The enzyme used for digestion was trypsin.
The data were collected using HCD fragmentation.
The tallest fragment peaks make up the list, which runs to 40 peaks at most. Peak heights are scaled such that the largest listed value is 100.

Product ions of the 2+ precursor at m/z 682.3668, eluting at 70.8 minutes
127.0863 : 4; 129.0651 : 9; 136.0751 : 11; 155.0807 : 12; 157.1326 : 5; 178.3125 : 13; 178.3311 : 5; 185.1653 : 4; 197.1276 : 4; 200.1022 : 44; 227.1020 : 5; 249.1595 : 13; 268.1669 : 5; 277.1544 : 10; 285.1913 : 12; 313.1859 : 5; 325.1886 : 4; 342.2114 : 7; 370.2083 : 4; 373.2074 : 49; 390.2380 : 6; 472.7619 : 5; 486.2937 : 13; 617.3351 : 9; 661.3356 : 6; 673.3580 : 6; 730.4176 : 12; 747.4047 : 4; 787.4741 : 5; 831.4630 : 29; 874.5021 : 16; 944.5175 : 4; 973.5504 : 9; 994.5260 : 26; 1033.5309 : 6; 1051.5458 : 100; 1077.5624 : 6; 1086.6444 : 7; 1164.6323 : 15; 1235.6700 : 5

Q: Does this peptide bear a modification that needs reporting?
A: No modifications to list.

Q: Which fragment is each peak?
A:
- 1051.5458: y9
- 373.2074: y3
- 200.1022: b3
- 831.4630: y7
- 994.5260: y8
- 1164.6323: y10
- 486.2937: y4
- 730.4176: y6
- 285.1913: a4
- 136.0751: immonium Y
- 617.3351: y5
- 129.0651: b2
- 342.2114: a5
- 1033.5309: y9-18
- 673.3580: parent-18^2+
- 1235.6700: y11
- 313.1859: b4
- 227.1020: PE internal
- 370.2083: b5
- 747.4047: b8

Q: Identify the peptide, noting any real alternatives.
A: GAALGYTLMLPEK
Posterior probability: 99%
Alternatives: -

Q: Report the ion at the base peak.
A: m/z 1051.5458 is labelled y9, which refers to the last 9 residues (GYTLMLPEK), charge 1+.

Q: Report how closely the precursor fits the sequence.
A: Calculated m/z 682.3681 implies an error of -2.0 ppm.